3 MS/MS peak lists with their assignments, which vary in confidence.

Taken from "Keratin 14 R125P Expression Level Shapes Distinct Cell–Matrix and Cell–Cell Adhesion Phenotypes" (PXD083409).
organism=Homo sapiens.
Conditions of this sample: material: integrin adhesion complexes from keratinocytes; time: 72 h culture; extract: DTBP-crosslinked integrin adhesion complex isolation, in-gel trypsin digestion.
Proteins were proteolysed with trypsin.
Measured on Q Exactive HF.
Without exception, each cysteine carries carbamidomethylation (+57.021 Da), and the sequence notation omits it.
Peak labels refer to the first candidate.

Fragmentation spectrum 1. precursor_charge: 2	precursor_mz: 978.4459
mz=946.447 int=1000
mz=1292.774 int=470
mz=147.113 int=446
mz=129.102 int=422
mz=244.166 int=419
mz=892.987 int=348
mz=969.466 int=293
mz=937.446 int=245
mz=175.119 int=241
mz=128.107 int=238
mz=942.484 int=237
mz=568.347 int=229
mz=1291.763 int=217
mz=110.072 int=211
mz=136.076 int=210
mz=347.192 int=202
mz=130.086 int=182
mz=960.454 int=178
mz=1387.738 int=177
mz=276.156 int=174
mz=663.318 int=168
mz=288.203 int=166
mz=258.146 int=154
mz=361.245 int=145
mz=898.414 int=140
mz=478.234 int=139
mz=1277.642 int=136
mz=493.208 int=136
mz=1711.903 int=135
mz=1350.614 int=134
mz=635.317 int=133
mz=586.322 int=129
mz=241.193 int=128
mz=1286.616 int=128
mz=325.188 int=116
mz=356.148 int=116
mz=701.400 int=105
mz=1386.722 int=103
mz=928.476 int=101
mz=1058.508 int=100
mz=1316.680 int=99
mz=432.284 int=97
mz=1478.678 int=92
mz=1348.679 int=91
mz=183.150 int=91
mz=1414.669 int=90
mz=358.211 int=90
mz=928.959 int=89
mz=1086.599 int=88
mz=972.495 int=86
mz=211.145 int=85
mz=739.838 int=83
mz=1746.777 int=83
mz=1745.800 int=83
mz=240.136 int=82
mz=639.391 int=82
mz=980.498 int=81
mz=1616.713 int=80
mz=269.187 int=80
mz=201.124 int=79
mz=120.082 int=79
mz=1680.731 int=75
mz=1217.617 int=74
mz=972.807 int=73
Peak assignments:
147.113	y1 +K
276.156	y2 +E
347.192	y3 +A
478.234	y4 +M
898.414	y7 +YEQ
269.187	b2 +(ac)-IL
1058.508	b8
1350.614	b10 +YE
1478.678	b11 +Q
739.838	b11++
1680.731	b13 +MA
129.102	y1-H2O
130.086	y1-NH3
258.146	y2-H2O
1414.669	b11-CH4SO
128.107	a1
241.193	a2
946.447	parent-CH4SO++
136.076	imm(Y)
Candidate peptides:
* (ac)-ILNEM(ox)RDQYEQMAEK - 85%
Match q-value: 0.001

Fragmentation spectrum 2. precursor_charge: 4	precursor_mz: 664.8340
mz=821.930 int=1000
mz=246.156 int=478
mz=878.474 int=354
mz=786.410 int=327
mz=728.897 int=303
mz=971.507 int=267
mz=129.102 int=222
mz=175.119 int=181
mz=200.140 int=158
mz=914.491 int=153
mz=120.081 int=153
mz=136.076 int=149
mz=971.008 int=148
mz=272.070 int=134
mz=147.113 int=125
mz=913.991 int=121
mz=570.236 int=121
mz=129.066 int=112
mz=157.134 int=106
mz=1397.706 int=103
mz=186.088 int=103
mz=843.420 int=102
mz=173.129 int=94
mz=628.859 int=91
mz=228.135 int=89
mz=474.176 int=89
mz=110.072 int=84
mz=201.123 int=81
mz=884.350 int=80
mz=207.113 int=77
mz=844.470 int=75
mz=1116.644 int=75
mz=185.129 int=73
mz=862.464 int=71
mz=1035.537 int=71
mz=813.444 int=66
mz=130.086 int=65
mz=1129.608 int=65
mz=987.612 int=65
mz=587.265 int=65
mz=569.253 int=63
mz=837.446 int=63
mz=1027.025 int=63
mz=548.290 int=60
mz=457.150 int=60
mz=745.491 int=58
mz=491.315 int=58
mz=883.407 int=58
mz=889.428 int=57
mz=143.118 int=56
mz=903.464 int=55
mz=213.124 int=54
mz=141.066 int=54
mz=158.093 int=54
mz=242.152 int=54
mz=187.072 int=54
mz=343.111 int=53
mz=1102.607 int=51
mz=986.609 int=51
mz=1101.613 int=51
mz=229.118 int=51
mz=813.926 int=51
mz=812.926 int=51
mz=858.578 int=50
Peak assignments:
175.119	y1 +R
246.156	y2 +A
628.859	y11++
728.897	y13++ +AE
786.410	y14++ +D
821.930	y15++ +A
548.290	y15+++
878.474	y16++ +I
913.991	y17++ +A
971.507	y18++ +N(deam)
1035.537	y19++ +Q
843.420	y23+++
474.176	b4
587.265	b5 +L
158.093	y1-NH3
812.926	y15-H2O++
1027.025	y19-NH3++
272.070	b2-NH3
343.111	b3-NH3
457.150	b4-NH3
569.253	b5-H2O
570.236	b5-NH3
884.350	b8-NH3
157.134	internal-AI-CO
185.129	internal-AI
186.088	internal-AN
187.072	internal-N(deam)A
200.140	internal-NL-CO
228.135	internal-NL
242.152	internal-LQ
914.491	y17++ isotope
Candidate peptides:
* QCANLQN(deam)AIADAEQRGELALKDAR - 80%
* QCANLQ(deam)NAIADAEQRGELALKDAR - 20%

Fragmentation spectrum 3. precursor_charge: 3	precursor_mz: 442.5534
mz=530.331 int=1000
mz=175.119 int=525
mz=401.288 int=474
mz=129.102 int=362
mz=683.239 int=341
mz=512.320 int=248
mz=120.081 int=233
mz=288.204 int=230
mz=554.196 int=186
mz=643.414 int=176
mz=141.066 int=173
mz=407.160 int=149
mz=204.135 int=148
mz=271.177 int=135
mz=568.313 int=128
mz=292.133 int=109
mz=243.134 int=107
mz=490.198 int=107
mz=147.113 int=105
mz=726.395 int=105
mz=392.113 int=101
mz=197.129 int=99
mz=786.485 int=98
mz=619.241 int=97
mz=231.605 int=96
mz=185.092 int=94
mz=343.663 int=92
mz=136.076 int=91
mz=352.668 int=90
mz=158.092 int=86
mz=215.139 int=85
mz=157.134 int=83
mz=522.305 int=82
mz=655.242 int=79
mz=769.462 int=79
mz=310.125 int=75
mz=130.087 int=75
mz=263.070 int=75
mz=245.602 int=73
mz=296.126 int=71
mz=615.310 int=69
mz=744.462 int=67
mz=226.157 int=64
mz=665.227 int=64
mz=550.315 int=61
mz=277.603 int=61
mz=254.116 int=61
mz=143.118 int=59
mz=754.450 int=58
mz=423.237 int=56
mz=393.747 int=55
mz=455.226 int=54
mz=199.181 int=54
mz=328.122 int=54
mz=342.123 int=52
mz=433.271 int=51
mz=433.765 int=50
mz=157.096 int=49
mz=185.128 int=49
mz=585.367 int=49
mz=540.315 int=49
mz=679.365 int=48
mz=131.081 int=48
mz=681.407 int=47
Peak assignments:
175.119	y1 +R
288.204	y2 +L
401.288	y3 +L
530.331	y4 +E
643.414	y5 +L
292.133	b2 +M(diox)K
407.160	b3 +D
554.196	b4 +M(ox)
277.603	b4++
683.239	b5 +E
342.123	b5++
158.092	y1-NH3
271.177	y2-NH3
512.320	y4-H2O
754.450	y6-H2O
490.198	b4-CH4SO
619.241	b5-CH4SO
665.227	b5-H2O
655.242	a5
215.139	internal-EL-CO
243.134	internal-EL
263.070	internal-DM(ox)
392.113	internal-DM(ox)E
Candidate peptides:
* M(diox)KDM(ox)ELELLR - 90%
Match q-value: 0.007